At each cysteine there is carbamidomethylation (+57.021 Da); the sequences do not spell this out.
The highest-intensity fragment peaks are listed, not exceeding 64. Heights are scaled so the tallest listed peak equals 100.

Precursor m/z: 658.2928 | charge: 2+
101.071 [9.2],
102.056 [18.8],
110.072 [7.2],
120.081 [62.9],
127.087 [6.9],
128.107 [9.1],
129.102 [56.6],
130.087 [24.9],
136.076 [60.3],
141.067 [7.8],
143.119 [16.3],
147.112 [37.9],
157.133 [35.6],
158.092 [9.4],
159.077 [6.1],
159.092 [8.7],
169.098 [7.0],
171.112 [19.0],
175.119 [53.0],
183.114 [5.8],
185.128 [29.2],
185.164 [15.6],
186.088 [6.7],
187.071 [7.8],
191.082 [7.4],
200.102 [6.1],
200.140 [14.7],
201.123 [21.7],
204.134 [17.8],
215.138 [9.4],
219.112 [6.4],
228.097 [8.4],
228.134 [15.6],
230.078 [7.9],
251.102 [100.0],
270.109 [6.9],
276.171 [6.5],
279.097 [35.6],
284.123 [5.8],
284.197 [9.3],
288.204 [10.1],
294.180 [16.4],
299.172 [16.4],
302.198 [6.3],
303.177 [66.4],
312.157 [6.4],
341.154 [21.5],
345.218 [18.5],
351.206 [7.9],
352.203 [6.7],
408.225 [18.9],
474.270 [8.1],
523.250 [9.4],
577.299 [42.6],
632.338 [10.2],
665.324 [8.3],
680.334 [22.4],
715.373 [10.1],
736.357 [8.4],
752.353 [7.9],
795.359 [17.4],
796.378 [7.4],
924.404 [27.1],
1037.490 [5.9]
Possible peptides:
1. DYLEDYVDQR: firm, 99%
Modified residues: none; Molecular formula: C57H82N14O22; Calculated monoisotopic mass: 1314.5728 Da; Error: -1.3 ppm; Explained intensity: 36%; Cleavages seen: 6 of 9; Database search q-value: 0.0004; Protein match: Squalene synthase (PTTT1_LOCUS10173, A0A8J9SQZ5); Protein positions: 188-197; Taxon: Phaeodactylum tricornutum; Measured neutral mass: 1314.571 Da; Residues the ladder does not order: D1-Y2, Y6-D8
Fragment ions:
101.071 [9.2] (imm(Q)),
102.056 [18.8] (imm(E)),
110.072 [7.2] (?),
120.081 [62.9] (?),
127.087 [6.9] (?),
128.107 [9.1] (?),
129.102 [56.6] (?),
130.087 [24.9] (?),
136.076 [60.3] (imm(Y)),
141.067 [7.8] (?),
143.119 [16.3] (?),
147.112 [37.9] (?),
157.133 [35.6] (?),
158.092 [9.4] (y1-NH3),
159.077 [6.1] (?),
159.092 [8.7] (?),
169.098 [7.0] (?),
171.112 [19.0] (?),
175.119 [53.0] (y1),
183.114 [5.8] (?),
185.128 [29.2] (?),
185.164 [15.6] (?),
186.088 [6.7] (?),
187.071 [7.8] (?),
191.082 [7.4] (?),
200.102 [6.1] (?),
200.140 [14.7] (?),
201.123 [21.7] (?),
204.134 [17.8] (?),
215.138 [9.4] (?),
219.112 [6.4] (?),
228.097 [8.4] (?),
228.134 [15.6] (?),
230.078 [7.9] (?),
251.102 [100.0] (a2),
270.109 [6.9] (?),
276.171 [6.5] (?),
279.097 [35.6] (b2),
284.123 [5.8] (?),
284.197 [9.3] (?),
288.204 [10.1] (?),
294.180 [16.4] (?),
299.172 [16.4] (?),
302.198 [6.3] (?),
303.177 [66.4] (y2),
312.157 [6.4] (?),
341.154 [21.5] (?),
345.218 [18.5] (?),
351.206 [7.9] (?),
352.203 [6.7] (?),
408.225 [18.9] (?),
474.270 [8.1] (?),
523.250 [9.4] (?),
577.299 [42.6] (?),
632.338 [10.2] (?),
665.324 [8.3] (?),
680.334 [22.4] (y5),
715.373 [10.1] (?),
736.357 [8.4] (?),
752.353 [7.9] (?),
795.359 [17.4] (y6),
796.378 [7.4] (?),
924.404 [27.1] (y7),
1037.490 [5.9] (y8)

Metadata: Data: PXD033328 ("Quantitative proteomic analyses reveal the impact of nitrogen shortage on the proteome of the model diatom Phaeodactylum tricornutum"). The specimen is from Phaeodactylum tricornutum. Sample conditions: strain: Pt1 CCMP2561; material: cells; time: 7 days. The sample was digested using trypsin. Setup: Q Exactive HF, HCD.